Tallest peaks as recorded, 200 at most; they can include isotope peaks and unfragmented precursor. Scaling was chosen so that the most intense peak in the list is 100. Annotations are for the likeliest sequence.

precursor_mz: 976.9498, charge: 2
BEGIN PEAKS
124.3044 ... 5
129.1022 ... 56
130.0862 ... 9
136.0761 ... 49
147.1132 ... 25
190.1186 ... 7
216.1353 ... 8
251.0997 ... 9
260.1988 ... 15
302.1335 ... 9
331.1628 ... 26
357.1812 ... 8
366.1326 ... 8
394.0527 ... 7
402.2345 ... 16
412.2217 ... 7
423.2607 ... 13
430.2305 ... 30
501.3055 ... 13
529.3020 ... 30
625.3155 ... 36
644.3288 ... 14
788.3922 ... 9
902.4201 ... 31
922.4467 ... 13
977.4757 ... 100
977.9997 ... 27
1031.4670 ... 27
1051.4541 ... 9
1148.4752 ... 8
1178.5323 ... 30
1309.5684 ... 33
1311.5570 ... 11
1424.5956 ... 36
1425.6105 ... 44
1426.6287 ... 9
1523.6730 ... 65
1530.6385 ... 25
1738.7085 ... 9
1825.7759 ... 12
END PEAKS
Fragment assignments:
147.1132 → y1+
260.1988 → y2+
423.2607 → y3+
625.3155 → y5+
788.3922 → y6+
902.4201 → y7+
1031.4670 → y8+
1178.5323 → y9+
1309.5684 → y10+
1424.5956 → y11+
1523.6730 → y12+
216.1353 → b2+
331.1628 → b3+
430.2305 → b4+
529.3020 → b5+
644.3288 → b6+
922.4467 → b8+
1530.6385 → b13+
129.1022 → y1-H2O+
130.0862 → y1-NH3+
412.2217 → b4-H2O+
1148.4752 → b10-NH3+
1311.5570 → b11-NH3+
402.2345 → a4+
501.3055 → a5+
302.1335 → int(SDV)
366.1326 → int(YSD)
136.0761 → imm. Y
1425.6105 → y11+ isotope
Call: KSDVVDMFENYSDYLK (0.99)
Mods: none | Formula: C87H129N19O30S | Monoisotopic mass: 1951.8873 Da | Mass error: -1.2 ppm | Share of listed intensity explained: 77% | Cleavages seen: 13 of 15

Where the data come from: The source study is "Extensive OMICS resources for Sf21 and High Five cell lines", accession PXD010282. Species in the dataset: Spodoptera frugiperda and Trichoplusia ni. Recorded for this sample: strain: High Five; material: cells; extract: tryptic peptides, high pH reversed-phase prefractionated; method: MaxQuant Andromeda peak list, HCD FTMS. Proteins were subjected to digestion with trypsin. Fragment peaks have been charge-reduced to 1+ wherever their charge could be determined.